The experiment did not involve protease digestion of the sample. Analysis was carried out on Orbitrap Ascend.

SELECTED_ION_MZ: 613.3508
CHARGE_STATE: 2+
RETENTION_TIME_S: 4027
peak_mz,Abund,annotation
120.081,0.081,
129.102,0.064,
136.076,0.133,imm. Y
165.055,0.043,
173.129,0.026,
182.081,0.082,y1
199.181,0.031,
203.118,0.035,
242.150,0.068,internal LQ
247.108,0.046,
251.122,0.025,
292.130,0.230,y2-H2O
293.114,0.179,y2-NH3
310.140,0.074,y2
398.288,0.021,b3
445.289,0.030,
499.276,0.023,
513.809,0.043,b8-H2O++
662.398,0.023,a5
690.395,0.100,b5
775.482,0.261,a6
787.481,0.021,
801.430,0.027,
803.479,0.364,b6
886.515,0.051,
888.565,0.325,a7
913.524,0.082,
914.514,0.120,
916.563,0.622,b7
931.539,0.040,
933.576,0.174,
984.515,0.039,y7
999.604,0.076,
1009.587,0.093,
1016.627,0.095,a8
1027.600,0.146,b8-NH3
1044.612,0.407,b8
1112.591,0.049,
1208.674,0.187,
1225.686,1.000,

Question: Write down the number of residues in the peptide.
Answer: It contains 9 residues.

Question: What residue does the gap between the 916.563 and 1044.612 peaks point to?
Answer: It works out to 128.049, which fits glutamine (Q) (residue mass 128.059).

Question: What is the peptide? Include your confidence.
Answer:
1. LKREYLLQY (0.99)

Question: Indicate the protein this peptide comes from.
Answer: NADH dehydrogenase [ubiquinone] 1 beta subcomplex subunit 4 (NDUFB4, O95168), residues 43 to 51.

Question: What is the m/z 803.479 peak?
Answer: m/z 803.479 is labelled b6, which refers to the first 6 residues (LKREYL), charge 1+.

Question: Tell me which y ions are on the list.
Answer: y1, y2 and y7.

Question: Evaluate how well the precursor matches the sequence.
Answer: +0.3 ppm, based on a calculated m/z of 613.3506.